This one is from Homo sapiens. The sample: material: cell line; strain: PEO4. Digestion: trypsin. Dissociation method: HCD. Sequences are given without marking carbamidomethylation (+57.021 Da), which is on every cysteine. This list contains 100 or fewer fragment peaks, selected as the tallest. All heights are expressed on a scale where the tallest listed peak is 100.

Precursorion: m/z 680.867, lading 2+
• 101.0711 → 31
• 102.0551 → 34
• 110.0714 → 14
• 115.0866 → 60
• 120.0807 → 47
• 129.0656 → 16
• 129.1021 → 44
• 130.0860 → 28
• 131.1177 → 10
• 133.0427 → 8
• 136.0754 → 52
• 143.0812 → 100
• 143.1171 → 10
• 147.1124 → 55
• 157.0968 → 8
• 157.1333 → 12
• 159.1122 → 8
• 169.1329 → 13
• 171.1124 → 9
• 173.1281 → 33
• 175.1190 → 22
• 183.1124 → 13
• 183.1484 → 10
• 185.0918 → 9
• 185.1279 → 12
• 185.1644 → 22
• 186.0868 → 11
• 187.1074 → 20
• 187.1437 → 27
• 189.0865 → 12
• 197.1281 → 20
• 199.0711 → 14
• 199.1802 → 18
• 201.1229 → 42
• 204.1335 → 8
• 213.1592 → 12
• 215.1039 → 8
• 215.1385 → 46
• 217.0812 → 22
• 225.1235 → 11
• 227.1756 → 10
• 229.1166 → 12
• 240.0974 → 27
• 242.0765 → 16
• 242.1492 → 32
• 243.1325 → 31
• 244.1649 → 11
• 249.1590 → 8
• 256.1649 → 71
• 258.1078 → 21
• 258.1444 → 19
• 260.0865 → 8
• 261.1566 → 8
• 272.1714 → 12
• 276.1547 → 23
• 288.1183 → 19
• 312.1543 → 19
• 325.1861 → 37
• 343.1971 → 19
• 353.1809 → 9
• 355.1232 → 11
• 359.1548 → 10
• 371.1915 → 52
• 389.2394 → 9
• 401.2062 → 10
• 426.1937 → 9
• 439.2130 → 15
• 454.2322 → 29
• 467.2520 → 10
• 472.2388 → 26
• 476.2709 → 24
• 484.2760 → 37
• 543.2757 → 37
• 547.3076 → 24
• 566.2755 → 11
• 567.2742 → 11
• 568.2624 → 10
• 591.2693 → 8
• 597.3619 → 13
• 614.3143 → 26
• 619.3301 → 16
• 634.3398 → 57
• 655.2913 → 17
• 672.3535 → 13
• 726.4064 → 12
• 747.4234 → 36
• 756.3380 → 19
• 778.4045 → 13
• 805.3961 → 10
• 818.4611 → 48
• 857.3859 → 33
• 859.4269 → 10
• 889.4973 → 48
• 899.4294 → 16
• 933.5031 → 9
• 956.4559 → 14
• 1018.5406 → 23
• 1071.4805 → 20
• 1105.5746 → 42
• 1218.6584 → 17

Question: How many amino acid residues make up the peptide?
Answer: It contains 13 residues.

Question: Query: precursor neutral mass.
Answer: The m/z less the proton mass (1.00728), all multiplied by 2, is 1359.719 Da.

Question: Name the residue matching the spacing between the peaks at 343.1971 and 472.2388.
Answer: A difference of 129.0417 is observed; it matches glutamate (E), residue mass 129.0426.

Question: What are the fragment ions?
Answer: y1 = 147.1124, y2 = 276.1547, y3 = 389.2394, y4 = 476.2709, y5 = 547.3076, y6 = 634.3398, y7 = 747.4234, y8 = 818.4611, y9 = 889.4973, y10 = 1018.5406, y11 = 1105.5746, y12 = 1218.6584, b1 = 143.0812, b2 = 256.1649, b3 = 343.1971, b4 = 472.2388, b5 = 543.2757, b6 = 614.3143, y1-H2O = 129.1021, y1-NH3 = 130.0860, y2-H2O = 258.1444, b3-H2O = 325.1861, b4-H2O = 454.2322, a1 = 115.0866, prec-NH3++ = 672.3535, internal SEA = 288.1183, internal SEAA = 359.1548, immonium E = 102.0551

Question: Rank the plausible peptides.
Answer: [Carbamyl]-VLSEAAISASLEK 99%